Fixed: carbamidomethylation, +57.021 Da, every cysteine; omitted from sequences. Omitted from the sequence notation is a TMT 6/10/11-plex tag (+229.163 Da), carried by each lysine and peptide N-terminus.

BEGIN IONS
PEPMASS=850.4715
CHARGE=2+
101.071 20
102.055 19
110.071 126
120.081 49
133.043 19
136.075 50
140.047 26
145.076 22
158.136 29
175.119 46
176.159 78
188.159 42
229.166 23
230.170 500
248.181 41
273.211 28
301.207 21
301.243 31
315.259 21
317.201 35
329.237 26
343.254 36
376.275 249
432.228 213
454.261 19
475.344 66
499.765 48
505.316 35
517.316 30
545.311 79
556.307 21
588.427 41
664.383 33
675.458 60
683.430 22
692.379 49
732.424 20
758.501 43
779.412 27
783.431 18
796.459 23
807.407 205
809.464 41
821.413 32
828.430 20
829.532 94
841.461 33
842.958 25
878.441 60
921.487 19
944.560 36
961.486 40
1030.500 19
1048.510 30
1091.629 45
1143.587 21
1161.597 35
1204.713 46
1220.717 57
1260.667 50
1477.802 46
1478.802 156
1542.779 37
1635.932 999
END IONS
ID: SDIFDAM(+15.99)SLVK (prob. 99%)
PTMs: oxidation on M7
Calculated monoisotopic mass: 1698.9268 Da
Mass error: +1.0 ppm
Matched intensity: 47%
Backbone bonds with an ion: 10 of 10
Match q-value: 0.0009
Residues whose order the peaks leave open: none
Annotation: 120.081 Imm-F | 230.170 intact tag | 317.201 b1 | 376.275 y1 | 432.228 b2 | 475.344 y2 | 517.316 a3 | 545.311 b3 | 588.427 y3 | 664.383 a4 | 675.458 y4 | 692.379 b4 | 758.501 y5-CH4SO | 779.412 a5 | 807.407 b5 | 829.532 y6-CH4SO | 841.461 precursor-H2O²⁺ | 878.441 b6 | 944.560 y7-CH4SO | 961.486 b7-CH4SO | 1048.510 b8-CH4SO | 1091.629 y8-CH4SO | 1161.597 b9-CH4SO | 1204.713 y9-CH4SO | 1260.667 b10-CH4SO

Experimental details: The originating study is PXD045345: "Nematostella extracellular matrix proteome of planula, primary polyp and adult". Taxon: Nematostella vectensis. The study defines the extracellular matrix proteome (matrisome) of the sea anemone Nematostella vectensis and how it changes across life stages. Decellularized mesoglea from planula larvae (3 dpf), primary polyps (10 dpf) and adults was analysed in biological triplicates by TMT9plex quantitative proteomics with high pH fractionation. Experimental condition: material: decellularized mesoglea (extracellular matrix). Peptides were generated by digestion with trypsin. Spectra were acquired on Q Exactive.